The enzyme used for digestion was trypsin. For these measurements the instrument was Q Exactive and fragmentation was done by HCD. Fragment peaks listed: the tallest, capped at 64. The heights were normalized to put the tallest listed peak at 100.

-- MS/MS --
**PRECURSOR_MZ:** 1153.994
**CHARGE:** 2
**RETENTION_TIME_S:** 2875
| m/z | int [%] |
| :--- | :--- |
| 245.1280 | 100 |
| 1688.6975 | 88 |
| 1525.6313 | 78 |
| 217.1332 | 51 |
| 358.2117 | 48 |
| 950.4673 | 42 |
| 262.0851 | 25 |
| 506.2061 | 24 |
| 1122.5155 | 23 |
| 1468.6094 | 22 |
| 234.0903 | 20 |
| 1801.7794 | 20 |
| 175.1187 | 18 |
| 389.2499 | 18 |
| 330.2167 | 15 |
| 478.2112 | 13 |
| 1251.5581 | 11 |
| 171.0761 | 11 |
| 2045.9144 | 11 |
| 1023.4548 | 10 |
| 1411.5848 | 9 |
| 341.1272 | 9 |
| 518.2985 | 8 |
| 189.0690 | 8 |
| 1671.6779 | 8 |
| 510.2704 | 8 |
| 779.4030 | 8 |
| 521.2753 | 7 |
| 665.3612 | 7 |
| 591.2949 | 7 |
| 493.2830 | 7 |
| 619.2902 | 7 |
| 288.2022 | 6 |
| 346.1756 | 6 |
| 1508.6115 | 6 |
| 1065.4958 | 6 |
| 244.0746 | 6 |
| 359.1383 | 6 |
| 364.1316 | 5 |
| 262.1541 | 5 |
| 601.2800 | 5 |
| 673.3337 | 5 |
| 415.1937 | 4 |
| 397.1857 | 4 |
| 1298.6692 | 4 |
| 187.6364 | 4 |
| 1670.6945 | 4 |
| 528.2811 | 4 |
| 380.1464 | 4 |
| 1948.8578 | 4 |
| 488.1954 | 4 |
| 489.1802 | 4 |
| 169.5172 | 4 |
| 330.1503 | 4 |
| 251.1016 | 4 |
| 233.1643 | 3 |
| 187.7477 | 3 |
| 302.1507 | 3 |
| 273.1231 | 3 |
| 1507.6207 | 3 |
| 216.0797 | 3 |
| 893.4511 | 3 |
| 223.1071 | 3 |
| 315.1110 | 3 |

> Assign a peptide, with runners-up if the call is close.
  C[Carbamidomethyl]TPFIYGGC[Carbamidomethyl]EGN[Deamidated]GNNFETLR - confident, 99%

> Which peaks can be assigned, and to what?
245.1280  int PF
1688.6975  y15
1525.6313  y14
217.1332  int PF-CO
358.2117  int PFI
950.4673  y8
262.0851  b2
506.2061  b4
1122.5155  y10
1468.6094  y13
234.0903  a2
1801.7794  y16
175.1187  y1
389.2499  y3
478.2112  a4
1251.5581  y11
2045.9144  y18
1023.4548  y18++
1411.5848  y12
341.1272  b3-H2O
1671.6779  y15-NH3
779.4030  y6
521.2753  int PFIY
665.3612  y5
591.2949  a5
619.2902  b5
288.2022  y2
346.1756  int TPF
1508.6115  y14-NH3
1065.4958  y9
244.0746  b2-H2O
359.1383  b3
601.2800  b5-H2O
1670.6945  y15-H2O
1948.8578  y17
488.1954  b4-H2O
1507.6207  y14-H2O
893.4511  y7

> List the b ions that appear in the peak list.
b2, b3, b4 and b5.

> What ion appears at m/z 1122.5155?
m/z 1122.5155 is due to y10, that is, the last 10 residues (GNGNNFETLR), charge 1+.